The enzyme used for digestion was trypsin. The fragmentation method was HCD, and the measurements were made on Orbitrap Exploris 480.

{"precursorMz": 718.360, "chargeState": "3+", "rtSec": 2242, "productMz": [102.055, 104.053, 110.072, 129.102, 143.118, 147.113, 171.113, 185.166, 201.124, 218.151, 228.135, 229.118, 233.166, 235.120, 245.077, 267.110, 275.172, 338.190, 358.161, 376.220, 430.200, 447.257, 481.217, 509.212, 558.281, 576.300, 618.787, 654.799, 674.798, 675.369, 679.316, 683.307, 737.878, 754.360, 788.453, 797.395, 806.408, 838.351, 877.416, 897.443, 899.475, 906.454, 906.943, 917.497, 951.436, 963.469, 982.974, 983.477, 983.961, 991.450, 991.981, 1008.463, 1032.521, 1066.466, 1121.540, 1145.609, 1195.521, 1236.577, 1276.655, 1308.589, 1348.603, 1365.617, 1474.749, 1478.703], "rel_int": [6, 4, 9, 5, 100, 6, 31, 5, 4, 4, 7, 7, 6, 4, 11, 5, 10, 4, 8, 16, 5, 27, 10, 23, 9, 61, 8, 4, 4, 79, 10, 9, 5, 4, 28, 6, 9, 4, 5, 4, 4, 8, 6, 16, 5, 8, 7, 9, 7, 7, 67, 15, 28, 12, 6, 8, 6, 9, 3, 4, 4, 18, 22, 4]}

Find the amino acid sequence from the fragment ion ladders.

The neutral mass is 2152.058 Da for the 3+ precursor at m/z 718.360.

y ladder (C-terminus first), start = water + proton (19.018):
y1 147.113: +128.095 = K
y2 218.151: +71.038 = A
y3 275.172: +57.021 = G
y4 376.220: +101.048 = T
y5 447.257: +71.037 = A
y6 576.300: +129.043 = E
y7 675.369: +99.069 = V
y8 788.453: +113.084 = L/I
y9 917.497: +129.044 = E
y10 1032.521: +115.024 = D
y11 1145.609: +113.088 = L/I
y12 1276.655: +131.046 = M
y14 1474.749: +198.094 = a mass that would fit P + T
Last y ion to MH+: 678.32 = residues not identified by this step

b ladder, read from the N-terminal end, beginning with a proton (1.007):
b2 171.113: +170.106 = a mass that would fit A + V, or G + L/I
b3 228.135: +57.022 = G
b? 679.316: +451.181 = residues not identified by this step
b? 877.416: +198.100 = a mass that would fit P + T
b? 1008.463: +131.047 = M
b? 1121.540: +113.077 = L/I
b? 1236.577: +115.037 = D
b? 1365.617: +129.040 = E
b? 1478.703: +113.086 = L/I

The steps fix (170.106 Da)G(451.181 Da)(198.100 Da)MLDELVEATGAK, where a mass stands for residues that they leave open. Leu and Ile weigh the same, so both are written L.

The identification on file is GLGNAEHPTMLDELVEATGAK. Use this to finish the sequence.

GL accounts for the 170.106 gap (calc. 170.106).
NAEH accounts for the 451.181 gap (calc. 451.182).
PT accounts for the 198.100 gap (calc. 198.100).
Its calculated mass is 2152.047 Da, and the precursor gives 2152.058.

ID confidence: secure
Ion assignments: a2+ (143.12), y7+ (675.37), y19++ (991.98), y6+ (576.30), b2+ (171.11), y8+ (788.45), y10+ (1032.52), y5+ (447.26), y14+ (1474.75), b13+ (1365.62), y9+ (917.50), y4+ (376.22), b10+ (1008.46), int(DE) (245.08), y3+ (275.17), b7+ (679.32), y19-H2O++ 13C (983.48), b12+ (1236.58), b13++ (683.31), y15++ (806.41), H immonium (110.07), int(LDE) (358.16), y18++ (963.47), y11+ (1145.61), b12++ (618.79), y17++ (906.45), b3+ (228.14), y19-H2O++ (982.97), int(LD) (229.12), b11+ (1121.54), E immonium (102.06), y15-H2O++ (797.40), y1+ (147.11), b9+ (877.42), y1-H2O+ (129.10), int(EH) (267.11), y14++ (737.88), M immonium (104.05), y17-H2O++ (897.44), b13-NH3++ (674.80), y7++ (338.19), y2+ (218.15), int(HP) (235.12), y2-NH3+ (201.12), b14+ (1478.70), y12+ (1276.66)